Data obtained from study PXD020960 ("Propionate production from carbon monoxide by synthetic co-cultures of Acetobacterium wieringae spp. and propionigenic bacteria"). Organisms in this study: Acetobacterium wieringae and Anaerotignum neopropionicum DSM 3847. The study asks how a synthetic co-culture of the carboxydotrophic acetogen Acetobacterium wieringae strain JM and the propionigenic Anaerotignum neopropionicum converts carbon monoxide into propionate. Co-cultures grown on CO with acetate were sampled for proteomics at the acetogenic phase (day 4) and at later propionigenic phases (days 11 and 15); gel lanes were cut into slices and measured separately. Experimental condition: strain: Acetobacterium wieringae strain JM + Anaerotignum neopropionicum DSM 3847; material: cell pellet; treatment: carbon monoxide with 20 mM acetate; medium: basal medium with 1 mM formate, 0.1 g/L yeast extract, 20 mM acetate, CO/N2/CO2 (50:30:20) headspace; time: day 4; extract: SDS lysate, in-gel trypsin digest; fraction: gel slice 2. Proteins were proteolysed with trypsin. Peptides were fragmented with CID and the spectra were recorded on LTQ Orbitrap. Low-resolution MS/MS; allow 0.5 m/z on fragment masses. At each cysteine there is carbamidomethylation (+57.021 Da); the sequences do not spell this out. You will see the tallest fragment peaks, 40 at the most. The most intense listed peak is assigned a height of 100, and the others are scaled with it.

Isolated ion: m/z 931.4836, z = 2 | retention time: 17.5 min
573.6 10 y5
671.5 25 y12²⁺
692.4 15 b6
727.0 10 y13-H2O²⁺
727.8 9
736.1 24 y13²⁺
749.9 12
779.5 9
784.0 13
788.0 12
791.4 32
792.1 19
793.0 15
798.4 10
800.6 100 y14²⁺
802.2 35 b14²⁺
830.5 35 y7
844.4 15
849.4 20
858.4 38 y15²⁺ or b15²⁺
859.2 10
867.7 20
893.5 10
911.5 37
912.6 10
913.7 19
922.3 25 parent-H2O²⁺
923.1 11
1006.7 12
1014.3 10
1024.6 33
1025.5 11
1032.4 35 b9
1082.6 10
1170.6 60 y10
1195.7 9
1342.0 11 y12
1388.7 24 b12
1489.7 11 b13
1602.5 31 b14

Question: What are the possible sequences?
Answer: FDEEGNPKDKEVTIIK
Match probability: 0.99
Could also be: none